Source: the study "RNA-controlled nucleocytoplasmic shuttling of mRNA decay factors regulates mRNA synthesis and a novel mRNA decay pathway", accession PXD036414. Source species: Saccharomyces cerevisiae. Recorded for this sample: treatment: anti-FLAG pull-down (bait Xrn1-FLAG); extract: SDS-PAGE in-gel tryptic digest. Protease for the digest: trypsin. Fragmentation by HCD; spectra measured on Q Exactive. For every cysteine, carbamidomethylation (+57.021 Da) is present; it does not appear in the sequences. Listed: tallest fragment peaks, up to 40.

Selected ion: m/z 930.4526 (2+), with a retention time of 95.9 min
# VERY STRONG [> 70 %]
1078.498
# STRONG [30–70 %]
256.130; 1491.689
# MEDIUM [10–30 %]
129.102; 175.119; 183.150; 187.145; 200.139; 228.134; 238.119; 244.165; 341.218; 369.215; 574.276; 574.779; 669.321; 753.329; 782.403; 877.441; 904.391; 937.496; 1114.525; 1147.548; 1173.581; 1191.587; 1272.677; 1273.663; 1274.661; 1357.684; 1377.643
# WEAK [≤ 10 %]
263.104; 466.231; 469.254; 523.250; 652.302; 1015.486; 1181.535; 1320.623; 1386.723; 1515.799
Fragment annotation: y(1) 175.119, y(5) 753.329, y(8) 1078.498, y(9) 1191.587, y(10) 1320.623, y(11) 1377.643, y(12) 1491.689, b(3) 256.130, b(4) 369.215, b(7) 669.321, b(8) 782.403, y(9)-H2O 1173.581, b(3)-H2O 238.119, b(5)-NH3 466.231, b(6)-NH3 523.250, a(3) 228.134, a(4) 341.218
Ranking:
  PSAINGELPVENWYDR [near certain]
Chemical formula: C83H122N22O27; Theoretical neutral mass: 1858.8850 Da; Error: +3.0 ppm; Cleavages seen: 8 of 15; Source protein: Low-affinity Fe(2+) transport protein (FET4, P40988); Position in protein: 199-214; Taxon: Saccharomyces cerevisiae; Observed mass: 1858.891 Da; Peptide ends: one end was not made by the enzyme; Residues the ladder does not order: P1-A3, P9-E11, N12-D15